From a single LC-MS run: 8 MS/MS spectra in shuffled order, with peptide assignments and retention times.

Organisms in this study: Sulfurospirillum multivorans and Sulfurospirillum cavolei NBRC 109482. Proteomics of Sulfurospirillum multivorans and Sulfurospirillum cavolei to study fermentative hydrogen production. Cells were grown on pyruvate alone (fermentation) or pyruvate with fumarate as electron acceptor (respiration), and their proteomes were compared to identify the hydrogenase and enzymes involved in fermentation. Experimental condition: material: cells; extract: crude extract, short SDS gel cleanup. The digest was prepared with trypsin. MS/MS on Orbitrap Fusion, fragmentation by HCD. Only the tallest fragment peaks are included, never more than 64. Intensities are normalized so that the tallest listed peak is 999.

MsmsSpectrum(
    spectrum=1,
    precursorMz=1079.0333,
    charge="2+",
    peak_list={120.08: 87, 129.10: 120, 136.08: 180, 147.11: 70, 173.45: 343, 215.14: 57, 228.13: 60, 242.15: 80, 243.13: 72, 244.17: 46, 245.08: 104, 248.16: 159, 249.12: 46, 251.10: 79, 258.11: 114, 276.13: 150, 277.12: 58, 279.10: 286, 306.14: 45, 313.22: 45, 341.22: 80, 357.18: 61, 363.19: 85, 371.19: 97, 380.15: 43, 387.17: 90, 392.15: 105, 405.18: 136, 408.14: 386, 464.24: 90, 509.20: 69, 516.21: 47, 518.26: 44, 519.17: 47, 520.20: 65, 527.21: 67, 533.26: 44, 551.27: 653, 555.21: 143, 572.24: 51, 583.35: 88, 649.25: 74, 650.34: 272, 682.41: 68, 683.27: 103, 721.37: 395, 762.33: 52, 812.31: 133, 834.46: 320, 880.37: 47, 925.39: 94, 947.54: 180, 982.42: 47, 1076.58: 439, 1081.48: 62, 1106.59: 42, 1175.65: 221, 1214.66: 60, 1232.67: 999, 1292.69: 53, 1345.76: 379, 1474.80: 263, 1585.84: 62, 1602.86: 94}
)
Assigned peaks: imm(F) 120.08; y1-H2O 129.10; imm(Y) 136.08; y1 147.11; internal EL-CO 215.14; internal EL 243.13; internal DE 245.08; y2 248.16; internal EF-CO 249.12; a2 251.10; internal QE 258.11; internal FQ 276.13; internal EF 277.12; b2 279.10; y3 363.19; internal QEL 371.19; a3 380.15; internal EFQ-H2O 387.17; internal DEF 392.15; internal EFQ 405.18; b3 408.14; y4 464.24; internal FQEL 518.26; internal DEFQ 520.20; a4 527.21; y5-H2O 533.26; y5 551.27; b4 555.21; y6 650.34; b5 683.27; y7 721.37; b6 812.31; y8 834.46; b7 925.39; y9 947.54; b8 982.42; y10 1076.58; b9 1081.48; y11 1175.65; y12-H2O 1214.66; y12 1232.67; y13 1345.76; y14 1474.80; y15-NH3 1585.84; y15 1602.86
Top candidate: YDEFQELGVEILAVSTDTK
How sure: 99%
tR = 91.5 min

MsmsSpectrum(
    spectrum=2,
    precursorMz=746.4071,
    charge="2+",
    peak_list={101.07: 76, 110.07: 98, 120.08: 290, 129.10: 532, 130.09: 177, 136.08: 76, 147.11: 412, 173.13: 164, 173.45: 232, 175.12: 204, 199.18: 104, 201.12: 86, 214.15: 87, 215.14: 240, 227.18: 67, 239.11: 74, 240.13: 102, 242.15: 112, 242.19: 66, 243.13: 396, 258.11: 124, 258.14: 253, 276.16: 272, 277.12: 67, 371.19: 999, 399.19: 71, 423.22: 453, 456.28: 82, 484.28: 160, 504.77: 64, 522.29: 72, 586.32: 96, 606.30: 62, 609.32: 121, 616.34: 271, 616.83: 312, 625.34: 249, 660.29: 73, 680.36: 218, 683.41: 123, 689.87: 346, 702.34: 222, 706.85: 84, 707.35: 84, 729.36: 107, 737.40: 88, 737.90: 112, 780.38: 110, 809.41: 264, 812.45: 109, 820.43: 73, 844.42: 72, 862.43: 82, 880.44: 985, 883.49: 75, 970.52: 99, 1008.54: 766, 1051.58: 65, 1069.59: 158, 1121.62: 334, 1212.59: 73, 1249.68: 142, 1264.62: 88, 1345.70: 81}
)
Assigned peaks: imm(Q) 101.07; imm(F) 120.08; y1-H2O 129.10; y1-NH3 130.09; y1 147.11; internal QL-CO 214.15; a2 215.14; internal QL 242.15; internal LK 242.19; b2 243.13; internal EQ 258.11; y2-H2O 258.14; y2 276.16; internal FE 277.12; b3 371.19; y3 423.22; a4 456.28; b4 484.28; y9++ 504.77; y4 522.29; y5 609.32; y11-H2O++ 616.34; y11-NH3++ 616.83; y11++ 625.34; y6 680.36; b6 683.41; y12++ 689.87; precursor-H2O++ 737.40; precursor-H2O++ M+1 737.90; y7 809.41; b7 812.45; y8-H2O 862.43; y8 880.44; b8 883.49; b9 970.52; y9 1008.54; b10-H2O 1051.58; b10 1069.59; y10 1121.62; y11 1249.68; b12 1345.70
Top candidate: IEQLKAEASVFEK
How sure: 99%
tR = 41.0 min

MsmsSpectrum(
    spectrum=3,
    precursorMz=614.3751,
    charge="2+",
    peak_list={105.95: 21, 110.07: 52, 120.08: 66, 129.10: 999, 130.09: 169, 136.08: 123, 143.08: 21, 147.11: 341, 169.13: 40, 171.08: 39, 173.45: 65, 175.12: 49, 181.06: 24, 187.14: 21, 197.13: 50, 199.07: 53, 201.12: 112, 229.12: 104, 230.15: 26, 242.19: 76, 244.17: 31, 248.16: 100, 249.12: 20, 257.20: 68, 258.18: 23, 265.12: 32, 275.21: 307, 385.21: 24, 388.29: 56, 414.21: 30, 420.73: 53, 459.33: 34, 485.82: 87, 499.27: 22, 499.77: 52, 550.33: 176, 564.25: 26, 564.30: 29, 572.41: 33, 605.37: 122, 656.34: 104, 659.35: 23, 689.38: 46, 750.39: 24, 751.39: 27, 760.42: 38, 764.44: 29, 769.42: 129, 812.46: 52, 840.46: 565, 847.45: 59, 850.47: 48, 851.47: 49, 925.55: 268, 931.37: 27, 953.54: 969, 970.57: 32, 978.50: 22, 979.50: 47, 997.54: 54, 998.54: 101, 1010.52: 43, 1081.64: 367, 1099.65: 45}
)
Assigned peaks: y1-H2O 129.10; y1-NH3 130.09; b2 143.08; y1 147.11; internal IK 242.19; y2-H2O 257.20; y2-NH3 258.18; y2 275.21; b7++ 385.21; y3 388.29; b4 414.21; b8++ 420.73; y4 459.33; y8++ 485.82; y5 572.41; precursor-H2O++ 605.37; b6 656.34; b7 769.42; a8 812.46; b8 840.46; a9 925.55; b9 953.54; b10 1081.64
Top candidate: AADRIELAIKK
How sure: 99%
tR = 27.8 min

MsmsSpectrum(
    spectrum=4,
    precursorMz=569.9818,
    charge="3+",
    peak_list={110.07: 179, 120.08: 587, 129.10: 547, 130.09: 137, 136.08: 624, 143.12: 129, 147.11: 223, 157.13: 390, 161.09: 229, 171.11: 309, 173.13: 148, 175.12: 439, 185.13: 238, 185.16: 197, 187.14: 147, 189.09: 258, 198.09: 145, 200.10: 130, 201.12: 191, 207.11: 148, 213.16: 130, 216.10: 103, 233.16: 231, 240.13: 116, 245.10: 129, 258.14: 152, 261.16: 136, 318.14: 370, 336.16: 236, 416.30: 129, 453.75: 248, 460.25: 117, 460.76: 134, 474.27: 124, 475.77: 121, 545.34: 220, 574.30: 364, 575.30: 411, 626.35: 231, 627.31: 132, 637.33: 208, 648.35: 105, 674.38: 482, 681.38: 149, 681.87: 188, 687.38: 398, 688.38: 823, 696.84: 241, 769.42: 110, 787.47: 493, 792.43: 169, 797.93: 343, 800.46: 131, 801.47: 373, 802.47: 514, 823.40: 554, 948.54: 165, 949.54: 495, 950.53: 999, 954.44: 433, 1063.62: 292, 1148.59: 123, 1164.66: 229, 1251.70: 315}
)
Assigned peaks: imm(Y) 136.08; a2 143.12; b2 171.11; y1 175.12; internal GSA-H2O 198.09; internal GSA 216.10; b3-H2O 240.13; b3 258.14; y3 416.30; y7++ 475.77; y4 545.34; y10++ 626.35; b7-H2O 627.31; y5 674.38; y11-H2O++ 681.38; y11-NH3++ 681.87; y13++ 769.42; y6 787.47; y14++ 797.93; y7 950.53; y8 1063.62; y9 1164.66; y10 1251.70
Top candidate: IGSAQSTIYLEEIKR
How sure: 99%
tR = 44.3 min

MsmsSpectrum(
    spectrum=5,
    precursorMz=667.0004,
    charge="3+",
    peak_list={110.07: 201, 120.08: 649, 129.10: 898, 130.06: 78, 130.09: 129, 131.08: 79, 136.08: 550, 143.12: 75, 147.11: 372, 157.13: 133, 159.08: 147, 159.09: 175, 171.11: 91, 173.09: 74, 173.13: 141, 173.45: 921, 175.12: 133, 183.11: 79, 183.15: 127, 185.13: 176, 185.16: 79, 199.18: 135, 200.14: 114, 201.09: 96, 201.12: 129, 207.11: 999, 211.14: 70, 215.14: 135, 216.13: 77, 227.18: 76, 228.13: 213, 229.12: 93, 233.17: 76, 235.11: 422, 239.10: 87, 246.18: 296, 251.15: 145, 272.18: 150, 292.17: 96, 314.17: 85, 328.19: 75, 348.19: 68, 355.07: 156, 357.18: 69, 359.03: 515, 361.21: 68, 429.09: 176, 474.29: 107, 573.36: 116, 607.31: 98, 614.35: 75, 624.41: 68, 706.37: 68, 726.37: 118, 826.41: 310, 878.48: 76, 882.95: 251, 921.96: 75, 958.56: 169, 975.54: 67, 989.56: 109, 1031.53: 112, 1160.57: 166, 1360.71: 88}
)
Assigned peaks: imm(F) 120.08; y1-H2O 129.10; y1-NH3 130.09; imm(Y) 136.08; y1 147.11; a2 207.11; b2 235.11; y2 246.18; internal IAE 314.17; internal VLD 328.19; b3 348.19; y3 361.21; y4 474.29; y5 573.36; y12++ 726.37; y14++ 826.41; y15++ 882.95; y9 1031.53; y10 1160.57
Top candidate: SFIAEYKEEDDVVLDVK
How sure: 99%
tR = 90.5 min

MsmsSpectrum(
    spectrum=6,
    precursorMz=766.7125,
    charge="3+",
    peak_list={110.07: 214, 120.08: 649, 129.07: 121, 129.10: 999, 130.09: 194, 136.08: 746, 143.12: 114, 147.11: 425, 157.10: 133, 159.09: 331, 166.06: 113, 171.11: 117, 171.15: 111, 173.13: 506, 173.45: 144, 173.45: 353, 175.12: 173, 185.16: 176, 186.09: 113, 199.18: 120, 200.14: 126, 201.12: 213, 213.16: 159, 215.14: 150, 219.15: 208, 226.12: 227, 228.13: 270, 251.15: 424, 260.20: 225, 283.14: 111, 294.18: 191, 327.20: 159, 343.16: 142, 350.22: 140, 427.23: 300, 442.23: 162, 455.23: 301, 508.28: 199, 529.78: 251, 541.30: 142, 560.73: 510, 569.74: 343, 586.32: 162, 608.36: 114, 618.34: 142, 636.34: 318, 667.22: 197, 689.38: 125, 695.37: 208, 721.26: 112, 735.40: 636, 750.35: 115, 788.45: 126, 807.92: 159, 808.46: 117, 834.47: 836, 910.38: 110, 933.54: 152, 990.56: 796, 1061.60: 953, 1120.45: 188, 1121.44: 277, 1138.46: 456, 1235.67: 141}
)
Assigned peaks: imm(F) 120.08; internal AG 129.07; y1-H2O 129.10; y1-NH3 130.09; imm(Y) 136.08; internal VA-CO 143.12; y1 147.11; internal GV 157.10; internal VA 171.11; internal VQ-CO 200.14; b2 226.12; internal VQ 228.13; y2 294.18; internal VVQ 327.20; internal VQD 343.16; internal VVQD 442.23; b4-NH3 455.23; y4 508.28; y5 636.34; y6 735.40; b6 750.35; y7 834.47; b7 910.38; y8 933.54; y9 990.56; y10 1061.60; b10-H2O 1120.45; b10-NH3 1121.44; b10 1138.46
Top candidate: QPFVYDC(+57.02)GNGVAGVVVQDVFK
How sure: 99%
tR = 79.6 min

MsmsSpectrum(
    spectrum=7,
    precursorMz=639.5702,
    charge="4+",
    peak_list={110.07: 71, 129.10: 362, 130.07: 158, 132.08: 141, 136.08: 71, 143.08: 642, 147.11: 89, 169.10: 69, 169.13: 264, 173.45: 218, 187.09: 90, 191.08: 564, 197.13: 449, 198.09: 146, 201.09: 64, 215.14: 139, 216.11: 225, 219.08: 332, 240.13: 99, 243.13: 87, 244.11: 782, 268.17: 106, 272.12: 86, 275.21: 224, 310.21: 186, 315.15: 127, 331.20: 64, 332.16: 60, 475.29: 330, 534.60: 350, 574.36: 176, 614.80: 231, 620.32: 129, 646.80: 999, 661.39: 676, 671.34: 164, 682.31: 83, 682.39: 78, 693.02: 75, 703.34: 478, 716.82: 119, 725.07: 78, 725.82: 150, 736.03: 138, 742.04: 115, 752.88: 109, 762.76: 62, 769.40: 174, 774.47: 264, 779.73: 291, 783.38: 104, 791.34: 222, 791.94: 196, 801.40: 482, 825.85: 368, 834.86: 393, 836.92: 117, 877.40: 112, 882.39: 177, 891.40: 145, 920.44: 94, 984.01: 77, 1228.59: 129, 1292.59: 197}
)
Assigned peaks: imm(H) 110.07; y1-H2O 129.10; y1 147.11; a2 191.08; b2 219.08; y2 275.21; y6++ 331.20; b3 332.16; y4 475.29; y5 574.36; y6 661.39; y19+++ 742.04; y7 774.47; y20+++ 779.73; b13++ 791.34; b14-H2O++ 825.85; b14++ 834.86; b15-H2O++ 882.39; b15++ 891.40; y17++ 984.01
Top candidate: SMLEQFHNLHDNDSLLSVAEKK
How sure: 99%
Probable co-eluting peptide: GWAPVLPM(+15.99)QHYSMGGIR, charge 3, m/z 639.32; its peaks: b2 244.11; b3 315.15; y6 620.32; y7 783.38; y8 920.44; y11 1292.59
tR = 56.8 min

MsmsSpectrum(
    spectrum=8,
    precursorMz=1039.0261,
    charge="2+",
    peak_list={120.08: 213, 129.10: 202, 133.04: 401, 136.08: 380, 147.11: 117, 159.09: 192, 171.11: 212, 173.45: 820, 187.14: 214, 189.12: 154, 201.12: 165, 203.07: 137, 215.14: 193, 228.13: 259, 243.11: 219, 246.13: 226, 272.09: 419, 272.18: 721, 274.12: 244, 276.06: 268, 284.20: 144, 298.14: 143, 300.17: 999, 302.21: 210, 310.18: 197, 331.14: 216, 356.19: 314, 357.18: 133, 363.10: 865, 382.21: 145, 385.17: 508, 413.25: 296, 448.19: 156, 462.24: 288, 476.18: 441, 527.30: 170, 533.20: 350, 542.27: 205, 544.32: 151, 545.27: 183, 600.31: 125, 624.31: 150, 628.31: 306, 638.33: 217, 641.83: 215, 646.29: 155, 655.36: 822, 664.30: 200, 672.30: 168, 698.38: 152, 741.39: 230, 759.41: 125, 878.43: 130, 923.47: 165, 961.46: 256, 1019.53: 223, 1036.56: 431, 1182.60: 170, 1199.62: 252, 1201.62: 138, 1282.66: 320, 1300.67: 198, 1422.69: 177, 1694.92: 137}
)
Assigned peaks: imm(C(cam)) 133.04; imm(Y) 136.08; imm(W) 159.09; y2-H2O 171.11; y2 189.12; a2 272.18; y3-H2O 284.20; b2 300.17; y3 302.21; internal C(+57.02)LG 331.14; internal INQ 356.19; internal SDC(+57.02) 363.10; internal PNGL 382.21; b3 413.25; y4 462.24; internal ISDC(+57.02) 476.18; b4 527.30; internal PNGLY 545.27; b5-NH3 638.33; y6-H2O 646.29; b5 655.36; y6 664.30; y8 878.43; b8 923.47; b9-NH3 1019.53; b9 1036.56; b10-NH3 1182.60; b10 1199.62; b11-H2O 1282.66; b11 1300.67; y13 1422.69
Top candidate: WIINQPNGLYTISDC(+57.02)LGL
How sure: 99%
tR = 97.9 min